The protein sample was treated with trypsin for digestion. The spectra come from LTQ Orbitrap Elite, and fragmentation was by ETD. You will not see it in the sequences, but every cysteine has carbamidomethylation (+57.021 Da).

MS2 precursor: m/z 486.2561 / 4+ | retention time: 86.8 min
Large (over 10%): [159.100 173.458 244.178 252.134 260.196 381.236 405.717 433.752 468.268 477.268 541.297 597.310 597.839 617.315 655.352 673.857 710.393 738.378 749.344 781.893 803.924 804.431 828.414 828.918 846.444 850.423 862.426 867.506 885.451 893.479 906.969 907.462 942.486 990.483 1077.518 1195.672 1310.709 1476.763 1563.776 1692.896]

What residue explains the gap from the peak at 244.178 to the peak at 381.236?
Measured gap 137.058 versus residue mass 137.059: a match to histidine (H).

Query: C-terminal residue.
K (lysine).

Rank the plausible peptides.
AYTPPSDLQSRLESHIK, probability 0.99

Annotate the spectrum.
y2+ 260.196, z2+ 244.178, z3+ 381.236, z4+ 468.268, z5+ 597.310, z6+ 710.393, z7++ 433.752, z8++ 477.268, z9++ 541.297, z10++ 597.839, z11++ 655.352, z15++ 846.444, c2+ 252.134, c7+ 749.344, c8+ 862.426, c9+ 990.483, c10+ 1077.518, c11++ 617.315, c12++ 673.857, c13++ 738.378, c14++ 781.893, c15++ 850.423, c16++ 906.969, z7+H+ 867.506, z10+H+ 1195.672, z11+H+ 1310.709, z15+H+ 1692.896